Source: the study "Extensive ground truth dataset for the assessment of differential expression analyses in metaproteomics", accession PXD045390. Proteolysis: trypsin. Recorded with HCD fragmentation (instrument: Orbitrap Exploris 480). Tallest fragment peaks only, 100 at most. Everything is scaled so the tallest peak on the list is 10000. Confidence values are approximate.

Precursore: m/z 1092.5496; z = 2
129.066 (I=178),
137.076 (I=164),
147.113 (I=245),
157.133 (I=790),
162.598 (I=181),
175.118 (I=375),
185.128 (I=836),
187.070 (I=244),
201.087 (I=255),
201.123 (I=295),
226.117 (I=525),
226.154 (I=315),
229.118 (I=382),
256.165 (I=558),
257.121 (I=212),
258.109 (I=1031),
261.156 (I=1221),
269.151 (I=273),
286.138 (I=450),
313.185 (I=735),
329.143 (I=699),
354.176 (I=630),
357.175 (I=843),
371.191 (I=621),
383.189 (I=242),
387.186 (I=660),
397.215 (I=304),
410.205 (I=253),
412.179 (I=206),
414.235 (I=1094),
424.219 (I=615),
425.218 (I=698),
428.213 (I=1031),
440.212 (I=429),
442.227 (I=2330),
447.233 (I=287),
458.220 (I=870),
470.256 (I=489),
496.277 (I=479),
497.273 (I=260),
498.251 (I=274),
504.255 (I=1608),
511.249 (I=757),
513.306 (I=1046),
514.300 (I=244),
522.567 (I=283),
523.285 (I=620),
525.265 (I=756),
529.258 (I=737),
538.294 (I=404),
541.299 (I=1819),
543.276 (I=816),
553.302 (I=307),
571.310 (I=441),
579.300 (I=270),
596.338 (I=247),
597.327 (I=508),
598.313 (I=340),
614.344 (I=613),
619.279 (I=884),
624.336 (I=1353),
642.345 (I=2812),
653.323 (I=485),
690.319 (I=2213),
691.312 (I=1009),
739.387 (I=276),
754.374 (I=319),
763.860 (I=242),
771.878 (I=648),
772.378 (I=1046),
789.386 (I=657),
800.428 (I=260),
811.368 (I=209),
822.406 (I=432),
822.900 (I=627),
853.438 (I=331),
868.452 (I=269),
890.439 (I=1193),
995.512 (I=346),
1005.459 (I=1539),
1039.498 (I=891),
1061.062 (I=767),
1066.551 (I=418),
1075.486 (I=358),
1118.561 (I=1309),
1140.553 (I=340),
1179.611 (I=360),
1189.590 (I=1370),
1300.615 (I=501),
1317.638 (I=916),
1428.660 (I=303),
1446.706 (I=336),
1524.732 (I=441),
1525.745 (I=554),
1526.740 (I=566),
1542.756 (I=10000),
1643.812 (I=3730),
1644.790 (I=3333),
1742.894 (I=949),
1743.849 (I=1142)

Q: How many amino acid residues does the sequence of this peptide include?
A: 21 residues long.

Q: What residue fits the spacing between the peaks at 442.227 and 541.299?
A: A difference of 99.072 is observed; it matches valine (V), residue mass 99.068.

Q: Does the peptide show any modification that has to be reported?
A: None to report.

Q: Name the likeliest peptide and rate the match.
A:
#1 ALAGEVTPQQALDTVADGWNK [0.99]

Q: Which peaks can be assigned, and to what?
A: AG internal = 129.066 | y1 = 147.113 | a2 = 157.133 | b2 = 185.128 | GE internal = 187.070 | VT internal = 201.123 | PQ internal = 226.117 | EV internal = 229.118 | b3 = 256.165 | AGE internal = 258.109 | y2 = 261.156 | GEV internal = 286.138 | b4 = 313.185 | PQQ internal = 354.176 | AGEV internal = 357.175 | LAGE internal = 371.191 | GEVT internal = 387.186 | a5 = 414.235 | b5-H2O = 424.219 | QALD internal = 428.213 | b5 = 442.227 | y3 = 447.233 | y4 = 504.255 | a6 = 513.306 | b6-H2O = 523.285 | PQQAL internal = 538.294 | b6 = 541.299 | y5 = 619.279 | b7-H2O = 624.336 | b7 = 642.345 | PQQALD internal = 653.323 | y6 = 690.319 | b8 = 739.387 | y14^2 = 771.878 | y14^2 iso1 = 772.378 | y7 = 789.386 | y15^2 = 822.406 | y8 = 890.439 | b10 = 995.512 | y9 = 1005.459 | b11 = 1066.551 | y10 = 1118.561 | y11 = 1189.590 | y12-NH3 = 1300.615 | y12 = 1317.638 | y13-NH3 = 1428.660 | y14-H2O = 1524.732 | y14-NH3 = 1525.745 | y14-NH3 iso1 = 1526.740 | y14 = 1542.756 | y15 = 1643.812 | y16 = 1742.894

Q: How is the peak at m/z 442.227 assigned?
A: The peak at m/z 442.227 comes from b5, that is, the first 5 residues (ALAGE), charge 1+.

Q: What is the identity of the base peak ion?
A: That peak, m/z 1542.756, is y14: the last 14 residues (PQQALDTVADGWNK), charge 1+.

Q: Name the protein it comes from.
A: Solute-binding component of ABC transporter (pRL80094, Q1M9C5, Rhizobium johnstonii), residues 441 to 461 (not unique: other genes encoding it, 1).